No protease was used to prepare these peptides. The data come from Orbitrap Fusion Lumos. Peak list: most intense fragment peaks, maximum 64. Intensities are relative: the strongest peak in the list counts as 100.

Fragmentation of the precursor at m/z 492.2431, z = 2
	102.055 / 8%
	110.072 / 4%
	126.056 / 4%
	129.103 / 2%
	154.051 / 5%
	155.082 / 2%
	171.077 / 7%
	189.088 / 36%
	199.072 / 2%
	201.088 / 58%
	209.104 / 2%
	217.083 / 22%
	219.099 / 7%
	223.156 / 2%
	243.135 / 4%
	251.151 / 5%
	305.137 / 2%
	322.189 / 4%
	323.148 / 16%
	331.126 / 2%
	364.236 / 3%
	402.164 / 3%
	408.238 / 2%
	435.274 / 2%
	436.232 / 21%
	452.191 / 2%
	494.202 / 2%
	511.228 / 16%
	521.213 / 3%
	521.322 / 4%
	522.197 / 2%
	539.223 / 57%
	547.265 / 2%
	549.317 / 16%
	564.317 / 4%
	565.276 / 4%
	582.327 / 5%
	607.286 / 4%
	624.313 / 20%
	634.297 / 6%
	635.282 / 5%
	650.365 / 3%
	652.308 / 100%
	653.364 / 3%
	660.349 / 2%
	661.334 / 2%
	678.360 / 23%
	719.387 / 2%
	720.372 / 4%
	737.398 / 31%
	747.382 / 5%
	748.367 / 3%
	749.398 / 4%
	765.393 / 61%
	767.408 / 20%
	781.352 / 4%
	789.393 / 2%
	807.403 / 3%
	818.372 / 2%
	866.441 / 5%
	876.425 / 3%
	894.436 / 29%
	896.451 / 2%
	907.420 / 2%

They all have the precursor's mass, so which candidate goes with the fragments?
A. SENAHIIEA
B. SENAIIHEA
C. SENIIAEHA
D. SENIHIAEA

SENAHIIEA (A). Tally of matched b and y ions: 12 for A, 10 for B, 6 for C and 8 for D.

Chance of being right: 99%
What each peak is:
m/z 102.055: Imm-E
m/z 110.072: Imm-H
m/z 189.088: a2
m/z 199.072: b2-H2O
m/z 201.088: y2-H2O
m/z 209.104: int(AH)
m/z 217.083: b2
m/z 219.099: y2
m/z 223.156: int(HI-CO)
m/z 243.135: int(IE)
m/z 251.151: int(HI)
m/z 322.189: int(AHI)
m/z 323.148: int(NAH)
m/z 331.126: b3
m/z 364.236: int(HII)
m/z 402.164: b4
m/z 435.274: int(AHII)
m/z 436.232: int(NAHI)
m/z 452.191: int(ENAH)
m/z 511.228: a5
m/z 521.213: b5-H2O
m/z 522.197: b5-NH3
m/z 539.223: b5
m/z 564.317: y5-H2O
m/z 582.327: y5
m/z 624.313: a6
m/z 634.297: b6-H2O
m/z 635.282: b6-NH3
m/z 652.308: b6
m/z 653.364: y6
m/z 737.398: a7
m/z 747.382: b7-H2O
m/z 748.367: b7-NH3
m/z 749.398: y7-H2O
m/z 765.393: b7
m/z 767.408: y7
m/z 866.441: a8
m/z 876.425: b8-H2O
m/z 894.436: b8
m/z 896.451: y8